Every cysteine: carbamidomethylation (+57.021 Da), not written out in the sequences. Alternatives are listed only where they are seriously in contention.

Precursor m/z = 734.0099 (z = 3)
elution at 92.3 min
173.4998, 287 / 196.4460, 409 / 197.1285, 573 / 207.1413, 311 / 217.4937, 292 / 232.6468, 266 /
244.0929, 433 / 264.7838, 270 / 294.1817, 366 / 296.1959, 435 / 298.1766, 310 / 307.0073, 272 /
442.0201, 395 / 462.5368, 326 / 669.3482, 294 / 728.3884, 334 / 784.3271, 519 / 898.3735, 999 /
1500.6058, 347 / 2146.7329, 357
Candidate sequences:
1) LTVVDTPGYGDAINSQDCFK (prob. 0.60)
Precursor neutral mass: 2199.008 Da
Explained peaks:
y2 294.1817
y6 784.3271
y7 898.3735
b2-18 197.1285
b3-18 296.1959
int GDA 244.0929

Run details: This one is from Sparus aurata. Sample details: material: skin mucus; treatment: hypoxia. Digested with trypsin. Recorded on Q Exactive.